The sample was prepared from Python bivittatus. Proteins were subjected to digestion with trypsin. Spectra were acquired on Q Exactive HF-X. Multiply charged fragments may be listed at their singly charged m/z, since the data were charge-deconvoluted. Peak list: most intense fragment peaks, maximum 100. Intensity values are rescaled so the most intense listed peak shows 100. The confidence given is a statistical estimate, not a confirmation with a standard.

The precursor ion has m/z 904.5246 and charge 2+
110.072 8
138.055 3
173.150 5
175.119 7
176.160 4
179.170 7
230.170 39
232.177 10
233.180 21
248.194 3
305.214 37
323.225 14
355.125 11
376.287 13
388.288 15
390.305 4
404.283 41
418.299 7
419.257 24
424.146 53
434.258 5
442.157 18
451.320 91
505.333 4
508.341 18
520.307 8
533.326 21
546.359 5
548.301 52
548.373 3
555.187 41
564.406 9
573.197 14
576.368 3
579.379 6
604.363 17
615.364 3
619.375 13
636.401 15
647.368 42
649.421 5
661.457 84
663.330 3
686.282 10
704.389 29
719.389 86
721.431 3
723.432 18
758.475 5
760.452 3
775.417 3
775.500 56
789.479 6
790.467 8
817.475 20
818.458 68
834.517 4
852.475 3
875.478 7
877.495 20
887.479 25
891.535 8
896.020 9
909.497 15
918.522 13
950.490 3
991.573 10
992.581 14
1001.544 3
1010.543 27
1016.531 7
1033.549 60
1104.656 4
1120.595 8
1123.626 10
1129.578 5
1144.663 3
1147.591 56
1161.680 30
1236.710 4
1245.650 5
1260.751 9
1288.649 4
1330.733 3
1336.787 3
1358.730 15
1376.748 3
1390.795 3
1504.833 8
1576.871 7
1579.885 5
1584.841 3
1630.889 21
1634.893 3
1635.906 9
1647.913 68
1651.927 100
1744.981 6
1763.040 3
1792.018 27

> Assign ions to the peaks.
ion	m/z
y1 +K[+304.2071]	451.320
y2 +L	564.406
y3 +P	661.457
y4 +N	775.500
y6 +TD	991.573
y7 +L	1104.656
y8 +G	1161.680
y9 +V	1260.751
b1 +[+304.2071]-N	419.257
b2 +E	548.301
b3 +V	647.368
b4 +G	704.389
b5 +L	817.475
b6 +T	918.522
b7 +D	1033.549
b8 +N	1147.591
y4-NH3	758.475
y8-NH3	1144.663
b7-NH3	1016.531
b8-H2O	1129.578
a2	520.307
a3	619.375
a5	789.479
cleaved tag	305.214

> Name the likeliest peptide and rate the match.
1) [+304.2071]-NEVGLTDNPLK[+304.2071] [almost certain, 99%]

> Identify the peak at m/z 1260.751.
The signal at m/z 1260.751 is annotated y9: the last 9 residues (VGLTDNPLK), charge 1+.

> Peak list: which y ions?
y1, y2, y3, y4, y6, y7, y8 and y9.